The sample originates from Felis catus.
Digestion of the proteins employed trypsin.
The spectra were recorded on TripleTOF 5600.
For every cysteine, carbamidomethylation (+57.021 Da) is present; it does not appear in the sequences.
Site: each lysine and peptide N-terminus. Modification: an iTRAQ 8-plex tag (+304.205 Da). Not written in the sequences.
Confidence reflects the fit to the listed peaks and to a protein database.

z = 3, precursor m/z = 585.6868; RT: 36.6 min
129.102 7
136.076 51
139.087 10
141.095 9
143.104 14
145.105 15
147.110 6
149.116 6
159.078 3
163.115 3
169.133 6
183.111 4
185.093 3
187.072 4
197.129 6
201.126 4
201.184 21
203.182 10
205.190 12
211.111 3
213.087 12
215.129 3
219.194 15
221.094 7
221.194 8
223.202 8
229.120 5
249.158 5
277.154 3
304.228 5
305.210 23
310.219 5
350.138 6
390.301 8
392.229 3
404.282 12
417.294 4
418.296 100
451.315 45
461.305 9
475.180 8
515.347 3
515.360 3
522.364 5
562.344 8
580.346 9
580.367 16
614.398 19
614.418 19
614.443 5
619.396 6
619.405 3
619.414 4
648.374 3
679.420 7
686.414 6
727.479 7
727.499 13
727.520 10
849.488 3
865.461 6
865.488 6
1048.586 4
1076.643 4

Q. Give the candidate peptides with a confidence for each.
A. IPVLYGEVEK, probability 99%

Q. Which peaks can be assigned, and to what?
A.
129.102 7 ?
136.076 51 Y immonium
139.087 10 ?
141.095 9 ?
143.104 14 ?
145.105 15 ?
147.110 6 ?
149.116 6 ?
159.078 3 ?
163.115 3 ?
169.133 6 int. PV-CO
183.111 4 ?
185.093 3 ?
187.072 4 int. GE
197.129 6 int. PV
201.126 4 ?
201.184 21 ?
203.182 10 ?
205.190 12 ?
211.111 3 ?
213.087 12 ?
215.129 3 ?
219.194 15 ?
221.094 7 ?
221.194 8 ?
223.202 8 ?
229.120 5 ?
249.158 5 int. LY-CO
277.154 3 int. LY
304.228 5 ?
305.210 23 intact tag
310.219 5 ?
350.138 6 ?
390.301 8 a1
392.229 3 ?
404.282 12 ?
417.294 4 ?
418.296 100 b1
451.315 45 y1
461.305 9 ?
475.180 8 ?
515.347 3 b2
515.360 3 ?
522.364 5 ?
562.344 8 y2-H2O
580.346 9 ?
580.367 16 y2
614.398 19 ?
614.418 19 b3
614.443 5 ?
619.396 6 ?
619.405 3 ?
619.414 4 ?
648.374 3 ?
679.420 7 y3
686.414 6 ?
727.479 7 ?
727.499 13 b4
727.520 10 ?
849.488 3 ?
865.461 6 ?
865.488 6 y5
1048.586 4 ?
1076.643 4 b7

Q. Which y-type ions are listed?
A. y1, y2, y3 and y5.

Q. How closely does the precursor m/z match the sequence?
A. The calculated value is m/z 585.6886, and the resulting error is -3.1 ppm.

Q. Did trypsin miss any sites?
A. No site was missed.